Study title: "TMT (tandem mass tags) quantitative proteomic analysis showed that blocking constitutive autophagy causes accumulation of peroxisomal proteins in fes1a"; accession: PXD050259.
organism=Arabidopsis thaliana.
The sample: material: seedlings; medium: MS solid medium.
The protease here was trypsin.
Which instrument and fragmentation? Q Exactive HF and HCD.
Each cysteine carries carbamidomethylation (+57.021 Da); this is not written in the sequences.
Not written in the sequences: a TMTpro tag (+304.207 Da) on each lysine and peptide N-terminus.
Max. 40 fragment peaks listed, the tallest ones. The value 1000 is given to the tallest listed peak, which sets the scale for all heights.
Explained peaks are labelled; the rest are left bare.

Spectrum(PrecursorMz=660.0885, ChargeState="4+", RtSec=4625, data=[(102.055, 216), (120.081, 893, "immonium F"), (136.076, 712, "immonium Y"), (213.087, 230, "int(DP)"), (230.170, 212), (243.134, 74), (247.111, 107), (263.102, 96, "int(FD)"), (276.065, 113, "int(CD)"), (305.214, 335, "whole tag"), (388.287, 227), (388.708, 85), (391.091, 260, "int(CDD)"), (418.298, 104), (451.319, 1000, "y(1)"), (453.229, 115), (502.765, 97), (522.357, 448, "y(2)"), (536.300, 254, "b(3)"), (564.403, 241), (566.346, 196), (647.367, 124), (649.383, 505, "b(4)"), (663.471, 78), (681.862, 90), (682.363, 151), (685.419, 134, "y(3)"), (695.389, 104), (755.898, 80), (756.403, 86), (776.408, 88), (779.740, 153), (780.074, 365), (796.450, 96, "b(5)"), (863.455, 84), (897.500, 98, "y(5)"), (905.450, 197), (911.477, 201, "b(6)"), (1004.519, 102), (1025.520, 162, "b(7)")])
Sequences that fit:
  SGSLFDNVLICDDPDYAK, probability 0.99
Error: -1.5 ppm
Explained intensity: 62%
Bonds covered: 9 of 17